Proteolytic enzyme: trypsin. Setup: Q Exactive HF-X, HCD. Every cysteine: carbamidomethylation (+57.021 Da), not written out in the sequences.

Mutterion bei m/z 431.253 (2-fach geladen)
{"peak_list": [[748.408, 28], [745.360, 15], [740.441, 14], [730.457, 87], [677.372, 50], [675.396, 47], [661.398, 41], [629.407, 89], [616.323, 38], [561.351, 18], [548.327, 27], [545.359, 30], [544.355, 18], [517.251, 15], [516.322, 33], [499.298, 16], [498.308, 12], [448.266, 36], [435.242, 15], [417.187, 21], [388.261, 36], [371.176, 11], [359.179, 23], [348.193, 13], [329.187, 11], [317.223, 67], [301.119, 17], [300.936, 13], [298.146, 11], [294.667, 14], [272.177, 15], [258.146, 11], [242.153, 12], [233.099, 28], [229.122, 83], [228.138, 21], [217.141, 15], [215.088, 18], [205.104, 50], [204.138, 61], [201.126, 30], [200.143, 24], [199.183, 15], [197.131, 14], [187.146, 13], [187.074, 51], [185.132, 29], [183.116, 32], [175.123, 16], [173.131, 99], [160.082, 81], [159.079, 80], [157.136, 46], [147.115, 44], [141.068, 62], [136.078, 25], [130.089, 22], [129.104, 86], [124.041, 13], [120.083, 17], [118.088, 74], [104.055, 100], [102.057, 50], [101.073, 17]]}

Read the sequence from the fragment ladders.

Neutral mass 860.491 Da (precursor m/z 431.253, 2+).

y series from the C-terminal end, starting value H2O + H+ (19.018):
y1 147.115: +128.097 = K
y3 317.223: +170.108 = a gap that may be A + V, or G + L/I (this step gives no order)
y4 388.261: +71.038 = A
y5 516.322: +128.061 = Q
y6 629.407: +113.085 = L/I
y7 730.457: +101.050 = T
The whole peptide (MH+) lies 131.04 above the last y ion, matching M

These steps get as far as MTLQA{170.108}K, leaving the gaps open. I and L are not distinguished.

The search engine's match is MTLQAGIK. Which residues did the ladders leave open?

170.108: GI, 170.106 by calculation
The peptide's calculated mass is 860.479 Da.

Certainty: secure
Matched peaks:
147.12 y_1
317.22 y_3
388.26 y_4
516.32 y_5
629.41 y_6
730.46 y_7
233.10 b_2
129.10 y_1-18
130.09 y_1-17
499.30 y_5-17
215.09 b_2-18
205.10 a_2
242.15 internal AGI
101.07 imm Q
104.06 imm M